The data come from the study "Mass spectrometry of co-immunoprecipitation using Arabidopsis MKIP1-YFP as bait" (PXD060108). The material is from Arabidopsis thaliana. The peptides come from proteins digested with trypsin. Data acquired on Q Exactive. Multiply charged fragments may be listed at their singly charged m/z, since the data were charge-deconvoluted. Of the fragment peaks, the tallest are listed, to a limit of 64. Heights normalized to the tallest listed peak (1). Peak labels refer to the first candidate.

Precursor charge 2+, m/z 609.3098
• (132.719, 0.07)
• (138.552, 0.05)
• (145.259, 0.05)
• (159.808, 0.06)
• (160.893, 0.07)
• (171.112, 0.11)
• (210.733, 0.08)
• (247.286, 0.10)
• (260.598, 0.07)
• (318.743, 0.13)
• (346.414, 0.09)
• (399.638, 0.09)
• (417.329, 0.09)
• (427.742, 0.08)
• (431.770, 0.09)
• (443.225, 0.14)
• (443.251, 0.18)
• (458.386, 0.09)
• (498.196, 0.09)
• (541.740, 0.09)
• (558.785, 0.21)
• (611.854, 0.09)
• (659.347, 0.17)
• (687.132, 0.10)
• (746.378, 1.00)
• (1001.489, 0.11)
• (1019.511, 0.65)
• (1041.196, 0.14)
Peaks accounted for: 659.347 = y6 | 746.378 = y7 +S | 1019.511 = y10 +SSV | 558.785 = y11(2+) +P | 1001.489 = y10-H2O | 171.112 = a2
ID: TPSSVSGNELAR (good)
Chemical formula: C49H84N16O20
Mass error: +0.2 ppm
Intensity explained: 52%
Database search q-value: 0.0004
Neutral mass: 1216.605 Da
Stretches of unproven order: S3-V5, G7-R12